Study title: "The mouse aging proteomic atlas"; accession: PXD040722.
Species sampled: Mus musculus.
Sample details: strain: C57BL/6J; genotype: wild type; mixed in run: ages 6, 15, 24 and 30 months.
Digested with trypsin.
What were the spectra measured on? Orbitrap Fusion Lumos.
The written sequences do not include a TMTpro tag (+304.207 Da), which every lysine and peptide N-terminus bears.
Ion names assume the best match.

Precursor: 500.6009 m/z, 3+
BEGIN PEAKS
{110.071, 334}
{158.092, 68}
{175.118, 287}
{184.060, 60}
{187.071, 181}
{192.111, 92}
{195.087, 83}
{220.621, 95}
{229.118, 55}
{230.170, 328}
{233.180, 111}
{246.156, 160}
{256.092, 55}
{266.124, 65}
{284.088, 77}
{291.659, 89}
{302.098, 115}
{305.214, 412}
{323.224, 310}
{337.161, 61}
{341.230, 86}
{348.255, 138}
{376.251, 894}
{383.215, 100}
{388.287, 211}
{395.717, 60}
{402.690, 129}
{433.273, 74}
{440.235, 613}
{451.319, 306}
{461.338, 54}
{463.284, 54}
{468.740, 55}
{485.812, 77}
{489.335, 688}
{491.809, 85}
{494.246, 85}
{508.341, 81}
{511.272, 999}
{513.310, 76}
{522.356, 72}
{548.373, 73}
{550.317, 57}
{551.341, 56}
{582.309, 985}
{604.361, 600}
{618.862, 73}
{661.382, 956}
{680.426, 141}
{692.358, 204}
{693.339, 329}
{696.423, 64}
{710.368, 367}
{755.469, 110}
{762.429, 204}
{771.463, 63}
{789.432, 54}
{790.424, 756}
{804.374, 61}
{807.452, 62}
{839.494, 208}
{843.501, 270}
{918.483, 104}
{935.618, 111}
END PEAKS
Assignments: 175.118 -> y1 +R | 246.156 -> y2 +A | 383.215 -> y3 +H | 192.111 -> y3^2 | 440.235 -> y4 +G | 220.621 -> y4^2 | 511.272 -> y5 +A | 582.309 -> y6 +A | 291.659 -> y6^2 | 710.368 -> y7 +Q | 376.251 -> b1 +A | 489.335 -> b2 +L | 604.361 -> b3 +N(deam) | 661.382 -> b4 +G | 790.424 -> b5 +E | 918.483 -> b6 +Q | 158.092 -> y1-NH3 | 494.246 -> y5-NH3 | 693.339 -> y7-NH3 | 348.255 -> a1 | 461.338 -> a2 | 762.429 -> a5 | 187.071 -> int. GE | 195.087 -> int. GH | 229.118 -> int. LN(deam) | 266.124 -> int. AGH | 284.088 -> int. N(deam)GE-H2O | 302.098 -> int. N(deam)GE | 337.161 -> int. AAGH | 110.071 -> imm. H | 305.214 -> cleaved tag
Ranked matches:
#1 ALN(deam)GEQAAGHAR | very strong
PTMs: deamidation on N3; Calculated mass: 1498.7813 Da; Bonds covered: 11 of 11; Protein: Signal-induced proliferation-associated protein 1 (Sipa1, P46062); Location: 506-517; Observed mass: 1498.781 Da; Order not fixed by the main ion series: none